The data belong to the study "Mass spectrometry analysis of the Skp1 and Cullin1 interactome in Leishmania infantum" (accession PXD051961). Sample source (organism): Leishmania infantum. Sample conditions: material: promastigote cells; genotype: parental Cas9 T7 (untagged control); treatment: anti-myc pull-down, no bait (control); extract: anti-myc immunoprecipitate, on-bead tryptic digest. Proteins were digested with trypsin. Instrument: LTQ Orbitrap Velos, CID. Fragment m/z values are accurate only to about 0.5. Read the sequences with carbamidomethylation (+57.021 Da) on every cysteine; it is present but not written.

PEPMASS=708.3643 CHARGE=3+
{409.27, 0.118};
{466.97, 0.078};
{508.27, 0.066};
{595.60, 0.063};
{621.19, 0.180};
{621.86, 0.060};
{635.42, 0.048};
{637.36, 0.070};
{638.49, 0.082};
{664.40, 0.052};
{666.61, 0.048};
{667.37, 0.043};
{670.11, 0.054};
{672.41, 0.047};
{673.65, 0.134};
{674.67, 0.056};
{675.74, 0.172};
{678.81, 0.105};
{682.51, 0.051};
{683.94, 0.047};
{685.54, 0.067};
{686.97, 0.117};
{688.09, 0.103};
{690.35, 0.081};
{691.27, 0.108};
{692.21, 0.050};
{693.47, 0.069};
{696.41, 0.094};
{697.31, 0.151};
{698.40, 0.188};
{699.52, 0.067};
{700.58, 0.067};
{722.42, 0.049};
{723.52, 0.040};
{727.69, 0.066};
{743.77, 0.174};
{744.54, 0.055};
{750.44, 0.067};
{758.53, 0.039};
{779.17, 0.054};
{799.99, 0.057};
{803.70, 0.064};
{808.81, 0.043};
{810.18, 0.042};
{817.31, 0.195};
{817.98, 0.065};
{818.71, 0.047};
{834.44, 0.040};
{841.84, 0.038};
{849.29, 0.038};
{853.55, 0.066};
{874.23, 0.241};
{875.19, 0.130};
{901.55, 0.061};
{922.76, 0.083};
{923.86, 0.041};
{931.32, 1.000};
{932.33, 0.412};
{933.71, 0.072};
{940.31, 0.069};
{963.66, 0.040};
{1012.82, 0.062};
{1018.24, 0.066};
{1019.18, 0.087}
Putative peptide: VYNNFNMYLTLLEVPHR (99%)
Modified residues: none; Backbone bonds with an ion: 9 of 16; Protein: NADH-cytochrome b5 reductase (LINF_150005400, A0A6L0WS38); Location: 190-206; Protein's organism: Leishmania infantum; Residues whose order the peaks leave open: N6-L11, P15-R17
What each peak is:
y3: 409.27
y4: 508.27
y5: 637.36
y6: 750.44
y13++: 817.31
y14++: 874.23
y15++: 931.32
y16+++: 675.74
b5: 638.49
y12++ or b12++: 743.77